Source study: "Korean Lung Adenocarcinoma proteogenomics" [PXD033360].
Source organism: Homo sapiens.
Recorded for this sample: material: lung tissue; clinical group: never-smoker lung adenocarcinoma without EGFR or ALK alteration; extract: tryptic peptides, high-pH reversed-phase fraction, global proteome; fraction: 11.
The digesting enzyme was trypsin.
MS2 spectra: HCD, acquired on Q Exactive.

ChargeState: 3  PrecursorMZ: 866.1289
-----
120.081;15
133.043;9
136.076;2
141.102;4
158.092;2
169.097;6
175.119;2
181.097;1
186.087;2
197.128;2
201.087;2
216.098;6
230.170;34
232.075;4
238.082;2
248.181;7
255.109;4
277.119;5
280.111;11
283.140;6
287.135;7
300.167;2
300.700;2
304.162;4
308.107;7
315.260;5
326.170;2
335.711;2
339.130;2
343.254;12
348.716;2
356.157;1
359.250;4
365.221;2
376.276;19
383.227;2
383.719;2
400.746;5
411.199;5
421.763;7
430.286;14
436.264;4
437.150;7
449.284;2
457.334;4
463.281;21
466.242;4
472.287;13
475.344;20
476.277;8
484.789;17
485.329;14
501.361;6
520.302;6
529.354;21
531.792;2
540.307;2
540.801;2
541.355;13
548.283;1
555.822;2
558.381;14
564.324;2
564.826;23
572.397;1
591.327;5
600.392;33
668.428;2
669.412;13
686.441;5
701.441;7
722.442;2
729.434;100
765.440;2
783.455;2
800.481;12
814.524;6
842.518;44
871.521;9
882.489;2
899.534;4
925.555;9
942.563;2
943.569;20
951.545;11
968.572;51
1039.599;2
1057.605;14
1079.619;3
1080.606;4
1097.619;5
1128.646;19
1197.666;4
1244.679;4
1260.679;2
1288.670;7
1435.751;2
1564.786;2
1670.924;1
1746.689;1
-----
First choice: (+229.16)-LSVAEITNAC(+57.02)FEPANQM(+15.99)VK(+229.16)
Match confidence: 0.80
Runners-up: (+229.16)-LSVAEITNAC(+57.02)FEP(+15.99)ANQMVK(+229.16) - 0.05
Observed mass: 2595.365 Da
Explained peaks (best match): {"y1 +K(+229.16)": 376.28, "y2 +V": 475.34, "b1 +(+229.16)-L": 343.25, "b2 +S": 430.29, "b3 +V": 529.35, "b4 +A": 600.39, "b5 +E": 729.43, "b6 +I": 842.52, "b7 +T": 943.57, "b8 +N": 1057.61, "b9 +A": 1128.65, "b10 +C(+57.02)": 1288.67, "b11 +F": 1435.75, "b12 +E": 1564.79, "y1-NH3": 359.25, "y2-H2O": 457.33, "y3-CH4SO": 558.38, "y4-CH4SO": 686.44, "y5-CH4SO": 800.48, "y6-CH4SO": 871.52, "y7-CH4SO": 968.57, "y8-CH4SO": 1097.62, "y9-CH4SO": 1244.68, "b7-H2O": 925.56, "b8-H2O": 1039.60, "a1": 315.26, "a3": 501.36, "a4": 572.40, "a5": 701.44, "a6": 814.52, "a10": 1260.68, "int. PA-CO": 141.10, "int. NA-CO": 158.09, "int. PA": 169.10, "int. NA": 186.09, "int. AE": 201.09, "int. TN": 216.10, "int. AC(+57.02)": 232.08, "int. FE": 277.12, "int. C(+57.02)F-CO": 280.11, "int. PAN": 283.14, "int. TNA": 287.14, "int. C(+57.02)F": 308.11, "int. PANQ": 411.20, "int. C(+57.02)FE": 437.15, "Imm-F": 120.08, "Imm-C(cam)": 133.04, "tag ion": 230.17}